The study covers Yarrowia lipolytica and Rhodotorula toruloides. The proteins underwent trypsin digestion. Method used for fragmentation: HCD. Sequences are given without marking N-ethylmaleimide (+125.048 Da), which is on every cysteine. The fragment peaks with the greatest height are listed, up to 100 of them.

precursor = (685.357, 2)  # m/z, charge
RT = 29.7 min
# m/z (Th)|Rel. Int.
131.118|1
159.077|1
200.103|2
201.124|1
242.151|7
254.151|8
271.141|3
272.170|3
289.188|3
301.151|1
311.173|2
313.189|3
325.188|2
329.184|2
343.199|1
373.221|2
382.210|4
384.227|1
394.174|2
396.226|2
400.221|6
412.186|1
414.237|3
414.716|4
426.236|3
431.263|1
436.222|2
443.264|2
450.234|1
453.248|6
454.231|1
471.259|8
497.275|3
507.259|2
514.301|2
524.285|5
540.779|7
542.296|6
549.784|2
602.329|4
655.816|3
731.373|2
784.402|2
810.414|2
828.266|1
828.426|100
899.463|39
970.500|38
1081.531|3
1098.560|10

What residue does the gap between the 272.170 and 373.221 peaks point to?
The residue matching the gap of 101.051 is threonine (T), residue mass 101.048.

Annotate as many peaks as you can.
mz,ion
828.43,y7
899.46,y8
970.50,y9
471.26,b5
254.15,b3-H2O
540.78,y10-H2O^2+
242.15,internal LQ
542.30,b6
453.25,b5-H2O
400.22,b4
524.29,b6-H2O
414.72,y7^2+
602.33,y5
382.21,b4-H2O
272.17,y2
271.14,internal QAA
1081.53,b11-NH3
313.19,internal LQA
200.10,internal QA
329.18,internal SLQ
373.22,y3
549.78,y10^2+
731.37,y6
514.30,a6
311.17,internal SLQ-H2O
443.26,a5
810.41,y7-H2O
454.23,b5-NH3
450.23,y8^2+
384.23,internal LQAA
201.12,internal SL
159.08,b2

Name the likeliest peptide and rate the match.
ASLQAAPETQTPR
Conf.: confident
Runners-up: n/a

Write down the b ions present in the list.
b2, b4, b5 and b6.

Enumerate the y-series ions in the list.
y2, y3, y5, y6, y7, y8, y9 and y10.